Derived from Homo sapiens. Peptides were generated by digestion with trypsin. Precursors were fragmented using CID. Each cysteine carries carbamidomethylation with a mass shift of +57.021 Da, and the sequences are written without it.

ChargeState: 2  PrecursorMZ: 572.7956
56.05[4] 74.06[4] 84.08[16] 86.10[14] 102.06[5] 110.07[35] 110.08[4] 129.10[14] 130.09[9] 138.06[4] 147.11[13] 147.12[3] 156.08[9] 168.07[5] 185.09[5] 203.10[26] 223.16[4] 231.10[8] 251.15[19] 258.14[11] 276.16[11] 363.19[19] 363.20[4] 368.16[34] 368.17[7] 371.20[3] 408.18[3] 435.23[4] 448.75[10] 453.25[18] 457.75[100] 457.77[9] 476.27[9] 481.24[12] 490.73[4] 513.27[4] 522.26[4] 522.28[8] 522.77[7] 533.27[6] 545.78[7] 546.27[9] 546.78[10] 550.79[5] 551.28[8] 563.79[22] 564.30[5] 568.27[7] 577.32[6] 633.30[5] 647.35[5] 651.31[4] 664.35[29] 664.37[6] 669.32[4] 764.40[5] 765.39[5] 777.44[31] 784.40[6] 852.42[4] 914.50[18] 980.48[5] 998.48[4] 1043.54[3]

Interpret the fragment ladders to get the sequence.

Since the precursor at m/z 572.7956 has charge 2+, its neutral mass is 1143.577 Da.

y series | from C-terminus | start H2O + H+ (19.018):
y1 147.11: +128.09 = K
y2 276.16: +129.05 = E
y3 363.19: +87.03 = S
y4 476.27: +113.08 = L/I
y5 577.32: +101.05 = T
y6 664.35: +87.03 = S
y7 777.44: +113.09 = L/I
y8 914.50: +137.06 = H
y9 1043.54: +129.04 = E
From the last y ion to the whole peptide (MH+): 101.04 = T

The b-ion series, read from the N-terminus, with a start of 1.007 (one proton):
b2 231.10: +230.09 = a gap that fits E + T, or M + V (order open)
b3 368.16: +137.06 = H
b4 481.24: +113.08 = L/I
b5 568.27: +87.03 = S
b6 669.32: +101.05 = T
b ion 998.48: +329.16 = a gap of unknown composition
Subtracting water and the last b ion from MH+: 128.09 = K

The matching sequence is TEHLSTLSEK, which has a calculated mass of 1143.577 Da. Telling L from I takes more than these masses.

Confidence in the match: high, 99%
Fragment ions: 74.06 (a1); 84.08 (imm(K-NH3)); 86.10 (imm(L/I)); 102.06 (imm(E)); 110.07 (imm(H)); 129.10 (y1-H2O); 130.09 (y1-NH3); 147.11 (y1); 203.10 (a2); 223.16 (internal-HL-CO); 231.10 (b2); 251.15 (internal-HL); 258.14 (y2-H2O); 276.16 (y2); 363.19 (y3); 368.16 (b3); 435.23 (b8++); 448.75 (y8-H2O++); 453.25 (a4); 457.75 (y8++); 476.27 (y4); 481.24 (b4); 513.27 (y9-H2O++); 522.28 (y9++); 563.79 (prec-H2O++); 568.27 (b5); 577.32 (y5); 651.31 (b6-H2O); 664.35 (y6); 669.32 (b6); 764.40 (b7-H2O); 777.44 (y7); 914.50 (y8); 980.48 (b9-H2O); 998.48 (b9); 1043.54 (y9)